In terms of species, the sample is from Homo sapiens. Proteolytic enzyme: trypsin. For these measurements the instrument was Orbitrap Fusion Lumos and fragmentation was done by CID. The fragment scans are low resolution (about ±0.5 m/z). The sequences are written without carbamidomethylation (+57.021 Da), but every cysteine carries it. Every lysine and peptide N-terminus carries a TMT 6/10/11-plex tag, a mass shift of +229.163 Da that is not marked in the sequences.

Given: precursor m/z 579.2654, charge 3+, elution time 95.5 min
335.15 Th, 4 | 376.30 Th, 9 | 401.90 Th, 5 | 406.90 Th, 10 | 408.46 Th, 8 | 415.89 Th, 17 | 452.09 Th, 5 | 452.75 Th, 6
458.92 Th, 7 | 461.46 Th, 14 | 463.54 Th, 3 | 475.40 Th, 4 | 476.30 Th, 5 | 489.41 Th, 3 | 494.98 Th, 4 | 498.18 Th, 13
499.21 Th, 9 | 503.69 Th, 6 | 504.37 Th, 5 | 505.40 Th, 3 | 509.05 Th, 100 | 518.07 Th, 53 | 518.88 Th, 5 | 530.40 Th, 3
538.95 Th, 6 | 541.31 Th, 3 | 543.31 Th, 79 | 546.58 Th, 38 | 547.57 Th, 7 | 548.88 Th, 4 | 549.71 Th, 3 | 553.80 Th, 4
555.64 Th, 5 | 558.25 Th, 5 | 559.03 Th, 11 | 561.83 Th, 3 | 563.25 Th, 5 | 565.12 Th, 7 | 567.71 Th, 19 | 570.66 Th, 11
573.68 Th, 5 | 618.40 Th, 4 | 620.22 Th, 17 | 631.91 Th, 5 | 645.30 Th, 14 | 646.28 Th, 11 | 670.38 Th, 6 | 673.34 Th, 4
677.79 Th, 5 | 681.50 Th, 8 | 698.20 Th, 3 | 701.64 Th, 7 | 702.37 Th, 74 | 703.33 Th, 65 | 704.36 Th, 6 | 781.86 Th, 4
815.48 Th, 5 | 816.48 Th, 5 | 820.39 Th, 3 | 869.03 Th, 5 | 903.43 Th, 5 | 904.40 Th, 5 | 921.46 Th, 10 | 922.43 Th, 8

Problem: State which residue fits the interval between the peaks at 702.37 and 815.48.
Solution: Spacing 113.11 -> leucine or isoleucine (L/I), residue mass 113.08.

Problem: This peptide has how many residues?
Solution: Residues: 12.

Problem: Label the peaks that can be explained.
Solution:
y2 +CR 335.15
y3 +Y 498.18
y4 +F 645.30
y5 +G 702.37
y6 +I 815.48
b2 +MD 476.30
b5 +PSC 820.39
b6 +T 921.46
b6(2+) 461.46
b7(2+) +I 518.07
b8(2+) +G 546.58
b9(2+) +F 620.22
b7-H2O(2+) 509.05

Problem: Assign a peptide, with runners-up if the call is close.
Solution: MDPSCTIGFYCR (confidence 0.99)

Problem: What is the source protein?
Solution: Cysteine protease ATG4C (ATG4C, Q96DT6), residues 378 to 389.

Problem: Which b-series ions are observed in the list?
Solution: b2, b5, b6, b7, b8 and b9.